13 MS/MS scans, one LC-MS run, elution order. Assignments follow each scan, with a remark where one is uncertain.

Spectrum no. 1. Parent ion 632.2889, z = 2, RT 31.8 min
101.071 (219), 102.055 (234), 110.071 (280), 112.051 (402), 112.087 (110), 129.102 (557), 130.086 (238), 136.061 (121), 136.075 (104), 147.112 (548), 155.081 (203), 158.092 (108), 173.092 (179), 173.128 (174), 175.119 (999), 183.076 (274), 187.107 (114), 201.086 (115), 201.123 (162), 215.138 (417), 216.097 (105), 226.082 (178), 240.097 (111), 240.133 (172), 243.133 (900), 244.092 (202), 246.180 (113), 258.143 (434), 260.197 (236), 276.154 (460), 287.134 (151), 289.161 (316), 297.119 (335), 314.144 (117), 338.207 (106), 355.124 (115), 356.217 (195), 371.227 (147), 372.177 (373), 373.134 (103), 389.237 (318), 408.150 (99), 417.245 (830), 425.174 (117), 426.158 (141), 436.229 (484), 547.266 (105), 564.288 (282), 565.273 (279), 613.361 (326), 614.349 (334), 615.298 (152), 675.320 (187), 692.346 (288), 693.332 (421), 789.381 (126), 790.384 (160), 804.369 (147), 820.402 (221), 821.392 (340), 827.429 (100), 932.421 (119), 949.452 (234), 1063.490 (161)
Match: EANQQQ(deam)QFNR [weak]; else EANQQQQ(deam)FNR [very weak]; else EANQQ(deam)QQFNR [very weak]
Positional isomers that this scan does not fully resolve.
Assigned peaks (best match): {"Imm-Q": 101.071, "a1": 102.055, "Imm-R-NH3": 112.087, "y1-NH3": 158.092, "a2": 173.092, "y1": 175.119, "b2-H2O": 183.076, "b2": 201.086, "a3": 287.134, "y2": 289.161, "b3-H2O": 297.119, "internal-ANQ": 314.144, "b4-H2O": 425.174, "b4-NH3": 426.158, "y3": 436.229, "y4-NH3": 547.266, "y4": 564.288, "y5": 693.332, "y6-NH3": 804.369, "y6": 821.392, "y7-NH3": 932.421, "y7": 949.452, "y8": 1063.490}

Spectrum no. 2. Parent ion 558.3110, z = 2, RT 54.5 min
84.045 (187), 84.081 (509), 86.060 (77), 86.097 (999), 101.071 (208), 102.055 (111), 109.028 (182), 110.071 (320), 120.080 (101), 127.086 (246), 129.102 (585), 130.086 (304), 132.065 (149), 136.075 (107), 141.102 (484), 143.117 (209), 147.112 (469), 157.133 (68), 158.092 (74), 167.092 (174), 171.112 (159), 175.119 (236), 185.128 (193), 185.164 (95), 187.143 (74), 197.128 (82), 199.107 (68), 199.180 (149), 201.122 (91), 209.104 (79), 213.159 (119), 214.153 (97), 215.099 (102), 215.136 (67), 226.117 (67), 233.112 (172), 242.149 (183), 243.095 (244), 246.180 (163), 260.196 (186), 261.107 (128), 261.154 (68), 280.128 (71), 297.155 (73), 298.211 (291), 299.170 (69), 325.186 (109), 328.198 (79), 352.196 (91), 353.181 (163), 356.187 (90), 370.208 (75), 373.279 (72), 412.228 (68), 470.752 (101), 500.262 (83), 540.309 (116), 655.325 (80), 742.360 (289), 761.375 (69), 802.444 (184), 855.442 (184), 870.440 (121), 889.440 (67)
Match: K(cam)QWLQEVK [very weak]; else (cam)-KQWLQEVK [very weak]
Positional isomers that this scan does not fully resolve.
Assigned peaks (best match): {"Imm-E-H2O": 84.045, "Imm-K-NH3": 84.081, "Imm-L/I": 86.097, "Imm-Q": 101.071, "Imm-E": 102.055, "y1-H2O": 129.102, "y1-NH3": 130.086, "y1": 147.112, "y2": 246.180, "b2-NH3": 297.155, "b3": 500.262, "y6": 802.444, "b6": 870.440}

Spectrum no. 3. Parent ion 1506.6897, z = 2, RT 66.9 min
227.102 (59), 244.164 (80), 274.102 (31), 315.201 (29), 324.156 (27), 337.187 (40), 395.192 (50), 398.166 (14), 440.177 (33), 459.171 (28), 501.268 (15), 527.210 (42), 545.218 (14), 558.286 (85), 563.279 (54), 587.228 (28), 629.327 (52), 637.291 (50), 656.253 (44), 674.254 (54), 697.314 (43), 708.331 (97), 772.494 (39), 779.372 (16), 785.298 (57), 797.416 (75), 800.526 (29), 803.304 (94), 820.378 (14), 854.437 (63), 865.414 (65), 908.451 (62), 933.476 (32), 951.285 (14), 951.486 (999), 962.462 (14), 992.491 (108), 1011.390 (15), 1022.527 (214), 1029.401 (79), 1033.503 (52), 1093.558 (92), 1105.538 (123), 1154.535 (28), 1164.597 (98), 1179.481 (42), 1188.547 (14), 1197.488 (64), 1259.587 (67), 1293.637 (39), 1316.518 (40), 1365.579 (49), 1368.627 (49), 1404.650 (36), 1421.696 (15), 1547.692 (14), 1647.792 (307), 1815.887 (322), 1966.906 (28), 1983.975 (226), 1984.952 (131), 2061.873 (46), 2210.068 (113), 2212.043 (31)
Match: SEGAAEEQ(deam)PEPAPAPEQEAAAPGPAAGGEAPK [very strong]
Chemical formula: C127H194N34O51; Intensity explained: 81%
Assigned peaks: {"internal-Q(deam)P": 227.102, "y2": 244.164, "b3": 274.102, "y3": 315.201, "internal-PEP": 324.156, "internal-PAPA": 337.187, "internal-PEPA": 395.192, "b5-H2O": 398.166, "internal-AEEQ(deam)": 459.171, "y5": 501.268, "b6-H2O": 527.210, "b6": 545.218, "y6": 558.286, "internal-PEPAPA": 563.279, "y7": 629.327, "b7-H2O": 656.253, "b7": 674.254, "b8-H2O": 785.298, "y9": 797.416, "b8": 803.304, "y10": 854.437, "y20++": 908.451, "y11-H2O": 933.476, "y11": 951.486, "y22++": 992.491, "b10-H2O": 1011.390, "y12": 1022.527, "b10": 1029.401, "y13": 1093.558, "y24++": 1105.538, "y14": 1164.597, "b12-H2O": 1179.481, "b12": 1197.488, "y15": 1293.637, "b14": 1365.579, "y16": 1421.696, "y18": 1647.792, "y20": 1815.887, "y22": 1983.975, "b21": 2061.873, "y24": 2210.068}

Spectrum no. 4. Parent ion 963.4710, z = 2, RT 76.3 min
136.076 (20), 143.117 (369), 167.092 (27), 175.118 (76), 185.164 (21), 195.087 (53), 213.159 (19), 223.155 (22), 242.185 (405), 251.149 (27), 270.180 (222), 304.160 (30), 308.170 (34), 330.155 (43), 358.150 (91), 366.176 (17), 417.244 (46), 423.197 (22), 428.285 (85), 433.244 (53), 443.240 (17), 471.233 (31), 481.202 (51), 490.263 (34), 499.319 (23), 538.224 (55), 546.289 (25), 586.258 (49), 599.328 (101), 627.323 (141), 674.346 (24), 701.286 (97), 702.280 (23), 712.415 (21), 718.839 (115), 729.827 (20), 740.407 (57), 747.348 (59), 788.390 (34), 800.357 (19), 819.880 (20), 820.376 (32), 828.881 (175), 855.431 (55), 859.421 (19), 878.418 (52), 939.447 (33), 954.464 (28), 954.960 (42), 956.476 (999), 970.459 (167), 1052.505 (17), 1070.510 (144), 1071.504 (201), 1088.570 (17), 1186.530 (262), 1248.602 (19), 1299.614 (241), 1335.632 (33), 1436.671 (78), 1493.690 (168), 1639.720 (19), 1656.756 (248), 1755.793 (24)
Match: (cam)-IVYGHLDDPANQEIER [strong]
Chemical formula: C83H128N24O29; Intensity explained: 87%
Assigned peaks: {"Imm-Y": 136.076, "a1": 143.117, "internal-GH-CO": 167.092, "y1": 175.118, "internal-GH": 195.087, "internal-HL-CO": 223.155, "a2": 242.185, "internal-HL": 251.149, "b2": 270.180, "y2": 304.160, "internal-GHL": 308.170, "internal-YGH": 358.150, "internal-HLD": 366.176, "y3": 417.244, "internal-GHLD": 423.197, "b3": 433.244, "internal-YGHL": 471.233, "internal-HLDD": 481.202, "b4": 490.263, "y4": 546.289, "a5": 599.328, "b5": 627.323, "y5": 674.346, "a6": 712.415, "y12++": 718.839, "b6": 740.407, "y13++": 747.348, "y6": 788.390, "y14-H2O++": 819.880, "y14-NH3++": 820.376, "y14++": 828.881, "b7": 855.431, "y7": 859.421, "y15++": 878.418, "y8-NH3": 939.447, "precursor-H2O++": 954.464, "precursor-NH3++": 954.960, "y8": 956.476, "b8": 970.459, "y9": 1071.504, "y10": 1186.530, "y11": 1299.614, "y12": 1436.671, "y13": 1493.690, "y14-NH3": 1639.720, "y14": 1656.756}

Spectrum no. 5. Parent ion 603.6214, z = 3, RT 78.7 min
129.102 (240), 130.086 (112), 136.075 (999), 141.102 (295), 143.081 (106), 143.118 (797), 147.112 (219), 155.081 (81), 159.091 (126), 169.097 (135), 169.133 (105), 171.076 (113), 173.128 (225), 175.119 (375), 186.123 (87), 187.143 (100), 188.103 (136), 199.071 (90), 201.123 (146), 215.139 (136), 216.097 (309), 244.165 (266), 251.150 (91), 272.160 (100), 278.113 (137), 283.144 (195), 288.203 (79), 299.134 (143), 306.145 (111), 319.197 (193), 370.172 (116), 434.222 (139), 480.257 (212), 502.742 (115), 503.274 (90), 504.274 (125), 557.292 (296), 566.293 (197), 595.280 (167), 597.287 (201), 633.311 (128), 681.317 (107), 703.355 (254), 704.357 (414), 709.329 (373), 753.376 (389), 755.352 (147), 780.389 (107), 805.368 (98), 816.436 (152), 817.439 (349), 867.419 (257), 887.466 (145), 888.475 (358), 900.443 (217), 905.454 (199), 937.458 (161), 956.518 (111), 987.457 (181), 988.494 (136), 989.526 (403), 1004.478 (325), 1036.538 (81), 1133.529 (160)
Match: (cam)-IEYNVEHSVDYVER [moderate]
Assigned peaks: {"Imm-Y": 136.075, "a1": 143.118, "y1": 175.119, "a2": 272.160, "y8++": 502.742, "y4": 566.293, "y5": 681.317, "y12++": 755.352, "y6": 780.389, "b6": 805.368, "y7": 867.419, "y8-NH3": 987.457, "y8": 1004.478, "y9": 1133.529}

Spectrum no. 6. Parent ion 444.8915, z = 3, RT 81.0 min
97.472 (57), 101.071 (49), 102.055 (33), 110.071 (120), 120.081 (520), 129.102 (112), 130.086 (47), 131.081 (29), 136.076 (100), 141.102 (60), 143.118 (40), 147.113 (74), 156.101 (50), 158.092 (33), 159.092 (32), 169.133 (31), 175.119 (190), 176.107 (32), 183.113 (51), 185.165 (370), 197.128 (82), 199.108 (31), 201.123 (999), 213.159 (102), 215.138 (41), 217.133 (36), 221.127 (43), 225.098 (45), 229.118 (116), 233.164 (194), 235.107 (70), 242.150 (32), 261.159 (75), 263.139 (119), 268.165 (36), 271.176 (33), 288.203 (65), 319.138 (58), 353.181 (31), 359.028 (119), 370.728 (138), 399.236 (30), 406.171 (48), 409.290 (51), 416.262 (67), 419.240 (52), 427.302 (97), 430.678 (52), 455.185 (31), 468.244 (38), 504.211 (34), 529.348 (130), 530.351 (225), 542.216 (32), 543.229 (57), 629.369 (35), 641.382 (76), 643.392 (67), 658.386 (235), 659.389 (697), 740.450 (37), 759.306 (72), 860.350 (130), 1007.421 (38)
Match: LVLFTSEHSHY [strong]
Chemical formula: C62H89N15O18; Intensity explained: 26%
Assigned peaks: {"Imm-E": 102.055, "Imm-H": 110.071, "Imm-F": 120.081, "Imm-Y": 136.076, "a2": 185.165, "b2": 213.159, "y2": 319.138, "y3": 406.171, "y7++": 430.678, "internal-TSEH": 455.185, "y8++": 504.211, "y4": 543.229, "y6": 759.306, "y7": 860.350, "y8": 1007.421}

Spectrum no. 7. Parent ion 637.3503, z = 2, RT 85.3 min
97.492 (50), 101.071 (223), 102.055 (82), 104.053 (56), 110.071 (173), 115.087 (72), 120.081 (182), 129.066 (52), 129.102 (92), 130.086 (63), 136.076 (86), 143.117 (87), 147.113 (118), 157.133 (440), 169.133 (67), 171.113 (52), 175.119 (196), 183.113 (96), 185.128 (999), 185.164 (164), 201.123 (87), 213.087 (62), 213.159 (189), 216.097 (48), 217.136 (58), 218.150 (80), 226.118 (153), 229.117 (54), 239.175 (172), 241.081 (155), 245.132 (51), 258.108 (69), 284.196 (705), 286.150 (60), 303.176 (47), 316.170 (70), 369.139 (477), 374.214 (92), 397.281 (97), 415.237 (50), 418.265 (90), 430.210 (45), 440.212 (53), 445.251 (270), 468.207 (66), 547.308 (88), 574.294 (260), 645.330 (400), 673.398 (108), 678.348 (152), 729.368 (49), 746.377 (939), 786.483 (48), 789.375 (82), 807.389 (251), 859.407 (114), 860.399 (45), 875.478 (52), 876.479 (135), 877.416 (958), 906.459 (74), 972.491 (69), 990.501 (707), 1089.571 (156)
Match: ALVLMTAEAAQR [very strong]
Chemical formula: C54H96N16O17S; Intensity explained: 65%
Assigned peaks: {"Imm-Q": 101.071, "Imm-E": 102.055, "Imm-M": 104.053, "a2": 157.133, "y1": 175.119, "b2": 185.128, "internal-LV-CO": 185.164, "internal-LV": 213.159, "internal-LM-CO": 217.136, "internal-LM": 245.132, "b3": 284.196, "y2-NH3": 286.150, "y2": 303.176, "y3": 374.214, "b4": 397.281, "y8-H2O++": 430.210, "y4": 445.251, "y5": 574.294, "y6": 645.330, "y7": 746.377, "y8-H2O": 859.407, "y8": 877.416, "y9-H2O": 972.491, "y9": 990.501, "y10": 1089.571}

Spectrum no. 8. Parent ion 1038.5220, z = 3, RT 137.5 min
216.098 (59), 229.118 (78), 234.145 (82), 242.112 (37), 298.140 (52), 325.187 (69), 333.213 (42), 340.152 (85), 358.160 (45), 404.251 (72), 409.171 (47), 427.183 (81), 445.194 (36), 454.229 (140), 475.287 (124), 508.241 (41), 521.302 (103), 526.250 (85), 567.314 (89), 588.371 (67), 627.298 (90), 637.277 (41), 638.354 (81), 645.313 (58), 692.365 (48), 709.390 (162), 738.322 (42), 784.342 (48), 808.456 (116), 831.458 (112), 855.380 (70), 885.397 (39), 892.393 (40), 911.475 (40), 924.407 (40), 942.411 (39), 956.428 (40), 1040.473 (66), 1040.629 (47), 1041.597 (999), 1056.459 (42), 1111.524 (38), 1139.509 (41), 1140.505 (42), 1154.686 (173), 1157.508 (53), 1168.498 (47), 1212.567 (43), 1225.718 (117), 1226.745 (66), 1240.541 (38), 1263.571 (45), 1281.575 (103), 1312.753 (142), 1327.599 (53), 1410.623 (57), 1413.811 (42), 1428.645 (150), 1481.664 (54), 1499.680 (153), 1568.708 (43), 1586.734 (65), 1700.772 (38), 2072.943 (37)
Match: EVESVTPEHC(cam)IFASNTSALPIN(deam)QIAAVSK [weak]; else EVESVTPEHC(cam)IFASNTSALPINQ(deam)IAAVSK [weak]
Positional isomers that this scan does not fully resolve.
Assigned peaks (best match): {"internal-NT": 216.098, "b2": 229.118, "y2": 234.145, "y3": 333.213, "b3-H2O": 340.152, "b3": 358.160, "y4": 404.251, "b4-H2O": 427.183, "b4": 445.194, "internal-PIN(deam)Q": 454.229, "y5": 475.287, "y10++": 521.302, "b5-H2O": 526.250, "internal-PIN(deam)QI": 567.314, "y6": 588.371, "b6-H2O": 627.298, "internal-PEHC(cam)I": 637.277, "internal-PIN(deam)QIA": 638.354, "b6": 645.313, "internal-PEHC(cam)IF": 784.342, "y8": 831.458, "b16-H2O++": 892.393, "y10": 1041.597, "a10": 1140.505, "y11": 1154.686, "b10": 1168.498, "y12": 1225.718, "b11": 1281.575, "y13": 1312.753, "b12-H2O": 1410.623, "y14": 1413.811, "b12": 1428.645, "b13-H2O": 1481.664, "b13": 1499.680, "b14-H2O": 1568.708, "b14": 1586.734, "b15": 1700.772, "b19": 2072.943}

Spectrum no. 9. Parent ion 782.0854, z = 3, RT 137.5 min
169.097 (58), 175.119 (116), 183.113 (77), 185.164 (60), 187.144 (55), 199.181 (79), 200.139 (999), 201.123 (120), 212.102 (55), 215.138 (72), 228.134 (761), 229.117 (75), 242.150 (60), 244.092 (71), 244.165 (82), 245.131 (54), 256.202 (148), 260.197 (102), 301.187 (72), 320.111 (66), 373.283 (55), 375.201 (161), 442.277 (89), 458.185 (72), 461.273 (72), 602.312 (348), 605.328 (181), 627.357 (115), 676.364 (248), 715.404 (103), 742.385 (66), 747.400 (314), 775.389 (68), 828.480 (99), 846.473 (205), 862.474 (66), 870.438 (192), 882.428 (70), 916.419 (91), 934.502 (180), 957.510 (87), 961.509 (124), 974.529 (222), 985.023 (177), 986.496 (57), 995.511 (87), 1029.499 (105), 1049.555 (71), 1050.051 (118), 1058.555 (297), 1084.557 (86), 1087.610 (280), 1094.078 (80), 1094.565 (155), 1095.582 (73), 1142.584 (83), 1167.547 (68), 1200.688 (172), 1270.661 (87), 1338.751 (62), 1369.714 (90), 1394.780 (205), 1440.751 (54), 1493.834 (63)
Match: QVFLKDIWPTRDEIQAVER picked at isotope +1 [weak]
Assigned peaks: {"y1": 175.119, "a2": 200.139, "b2": 228.134, "b3": 375.201, "y5": 602.312, "y6": 715.404, "y16++": 985.023, "y17-H2O++": 1049.555, "y17-NH3++": 1050.051, "y17++": 1058.555}

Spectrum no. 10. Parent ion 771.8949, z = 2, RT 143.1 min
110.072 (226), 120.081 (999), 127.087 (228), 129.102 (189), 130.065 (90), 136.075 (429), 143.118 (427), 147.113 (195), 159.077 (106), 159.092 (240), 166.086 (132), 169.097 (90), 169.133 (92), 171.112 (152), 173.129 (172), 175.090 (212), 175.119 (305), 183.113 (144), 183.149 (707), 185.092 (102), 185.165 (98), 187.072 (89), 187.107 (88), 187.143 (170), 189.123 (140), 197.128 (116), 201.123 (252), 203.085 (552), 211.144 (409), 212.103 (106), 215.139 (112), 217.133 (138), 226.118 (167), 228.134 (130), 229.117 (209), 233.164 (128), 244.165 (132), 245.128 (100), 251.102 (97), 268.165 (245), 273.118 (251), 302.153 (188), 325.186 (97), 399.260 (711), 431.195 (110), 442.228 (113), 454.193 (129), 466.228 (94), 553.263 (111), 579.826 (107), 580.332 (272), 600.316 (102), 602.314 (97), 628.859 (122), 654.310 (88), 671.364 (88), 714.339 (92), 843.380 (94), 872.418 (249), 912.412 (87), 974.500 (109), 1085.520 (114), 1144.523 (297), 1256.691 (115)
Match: AMVEN(deam)GGLVTGNPLGI [moderate]
Assigned peaks: {"y2-H2O": 171.112, "a2": 175.090, "y2": 189.123, "b2": 203.085, "internal-GGL": 228.134, "internal-PLG": 268.165, "internal-TGN": 273.118, "b3": 302.153, "internal-NPL": 325.186, "y4": 399.260, "b4": 431.195, "b9": 872.418, "b12": 1144.523}

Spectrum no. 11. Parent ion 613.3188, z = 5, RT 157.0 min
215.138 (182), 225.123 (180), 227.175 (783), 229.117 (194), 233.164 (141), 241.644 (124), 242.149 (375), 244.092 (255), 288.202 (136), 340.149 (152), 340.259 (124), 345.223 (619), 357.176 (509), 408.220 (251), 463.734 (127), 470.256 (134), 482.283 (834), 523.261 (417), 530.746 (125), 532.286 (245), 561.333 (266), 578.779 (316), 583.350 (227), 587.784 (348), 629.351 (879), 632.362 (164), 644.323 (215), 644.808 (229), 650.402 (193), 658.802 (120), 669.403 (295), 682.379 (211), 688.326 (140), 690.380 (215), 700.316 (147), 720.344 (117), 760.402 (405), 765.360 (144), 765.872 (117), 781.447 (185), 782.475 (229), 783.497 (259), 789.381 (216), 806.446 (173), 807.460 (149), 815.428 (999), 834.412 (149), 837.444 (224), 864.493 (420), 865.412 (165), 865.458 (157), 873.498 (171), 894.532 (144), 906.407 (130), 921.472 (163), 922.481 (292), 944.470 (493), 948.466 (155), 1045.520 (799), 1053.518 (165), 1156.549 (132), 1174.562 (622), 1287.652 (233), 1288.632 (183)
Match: ILLQDLSSSAHHLAN(deam)ATLETEWFHGLR picked at isotope +2 [moderate]; else ILLQDLSSSAHHLANATLETEWFHGLR picked at isotope +3 [very weak]
Either deamidation, or the instrument picked a heavier isotope.
Assigned peaks (best match): {"internal-TL": 215.138, "b2": 227.175, "internal-DL": 229.117, "y4++": 241.644, "internal-LQ": 242.149, "internal-QD": 244.092, "y2": 288.202, "b3": 340.259, "y3": 345.223, "internal-LQD": 357.176, "y6++": 408.220, "y7-H2O++": 463.734, "internal-LLQD": 470.256, "y4": 482.283, "y8++": 523.261, "y9-H2O++": 578.779, "y9++": 587.784, "y5": 629.351, "y10++": 644.323, "y6": 815.428, "y7": 944.470, "y16++": 948.466, "y8": 1045.520, "y9-H2O": 1156.549, "y9": 1174.562, "y10": 1287.652}

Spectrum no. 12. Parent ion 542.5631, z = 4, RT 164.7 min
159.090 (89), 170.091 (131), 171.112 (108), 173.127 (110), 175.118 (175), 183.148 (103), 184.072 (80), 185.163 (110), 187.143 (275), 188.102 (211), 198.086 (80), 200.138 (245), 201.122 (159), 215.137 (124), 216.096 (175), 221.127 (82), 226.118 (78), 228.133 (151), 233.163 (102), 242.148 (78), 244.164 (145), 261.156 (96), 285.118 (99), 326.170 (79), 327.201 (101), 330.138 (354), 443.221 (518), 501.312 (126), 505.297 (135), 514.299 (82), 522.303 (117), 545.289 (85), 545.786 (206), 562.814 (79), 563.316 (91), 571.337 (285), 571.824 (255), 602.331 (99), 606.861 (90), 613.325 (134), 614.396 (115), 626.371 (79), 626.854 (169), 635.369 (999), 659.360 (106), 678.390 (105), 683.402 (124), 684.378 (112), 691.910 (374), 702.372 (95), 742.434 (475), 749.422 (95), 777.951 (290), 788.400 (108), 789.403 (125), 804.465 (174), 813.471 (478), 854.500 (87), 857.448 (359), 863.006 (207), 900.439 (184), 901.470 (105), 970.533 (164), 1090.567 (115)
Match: (cam)-SANLVAATLGAILNRLRDNK [moderate]
Assigned peaks: {"internal-VA": 171.112, "internal-TL-CO": 187.143, "a2": 188.102, "b2-H2O": 198.086, "internal-NL-CO": 200.138, "internal-TL": 215.137, "b2": 216.096, "internal-NL": 228.133, "internal-VAA": 242.148, "y2": 261.156, "internal-NLV": 327.201, "b3": 330.138, "b4": 443.221, "y9++": 571.337, "y10++": 606.861, "b6": 613.325, "y11-H2O++": 626.371, "y11-NH3++": 626.854, "y11++": 635.369, "y12-NH3++": 683.402, "y12++": 691.910, "y13++": 742.434, "y14++": 777.951, "y15-H2O++": 804.465, "y15++": 813.471, "y16-NH3++": 854.500, "y16++": 863.006}

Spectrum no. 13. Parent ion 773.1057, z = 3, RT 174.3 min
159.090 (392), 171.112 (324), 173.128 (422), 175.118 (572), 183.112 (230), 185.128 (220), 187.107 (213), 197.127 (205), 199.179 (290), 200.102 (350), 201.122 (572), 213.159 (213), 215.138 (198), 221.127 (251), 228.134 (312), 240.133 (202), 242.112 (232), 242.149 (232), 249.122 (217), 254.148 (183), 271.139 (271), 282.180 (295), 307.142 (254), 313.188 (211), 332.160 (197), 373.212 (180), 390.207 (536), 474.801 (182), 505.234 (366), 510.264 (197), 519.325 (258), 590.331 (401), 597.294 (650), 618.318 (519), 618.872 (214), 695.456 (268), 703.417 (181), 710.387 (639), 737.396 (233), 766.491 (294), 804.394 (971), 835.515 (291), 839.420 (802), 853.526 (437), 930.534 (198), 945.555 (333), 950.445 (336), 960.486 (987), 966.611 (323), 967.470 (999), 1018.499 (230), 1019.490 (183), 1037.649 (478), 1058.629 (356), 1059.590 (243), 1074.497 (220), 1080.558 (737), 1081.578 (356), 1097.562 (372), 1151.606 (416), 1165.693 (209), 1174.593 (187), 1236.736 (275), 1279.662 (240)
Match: LLRNVVASLAQALQELSTSFR picked at isotope +1 [very strong]
Chemical formula: C102H174N30O31; Intensity explained: 55%
Assigned peaks: {"internal-VA": 171.112, "internal-SL-CO": 173.128, "y1": 175.118, "internal-SL-H2O": 183.112, "internal-LA": 185.128, "a2": 199.179, "internal-AQ": 200.102, "internal-SL": 201.122, "internal-LQ": 242.149, "internal-AQA": 271.139, "internal-NVV": 313.188, "b9-H2O++": 474.801, "y4": 510.264, "b10++": 519.325, "y5": 597.294, "b12++": 618.872, "b6": 695.456, "y6": 710.387, "b7": 766.491, "b8-H2O": 835.515, "y7": 839.420, "b8": 853.526, "b18-H2O++": 945.555, "y8-NH3": 950.445, "b9": 966.611, "y8": 967.470, "b10": 1037.649, "y9": 1080.558, "y10": 1151.606, "b11": 1165.693, "b12": 1236.736, "y11": 1279.662}

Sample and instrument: Organism of origin: Mus musculus. Sample details: genotype: wild type. Enzyme used for proteolysis: trypsin. Instrument: Q Exactive Plus; fragmentation: HCD.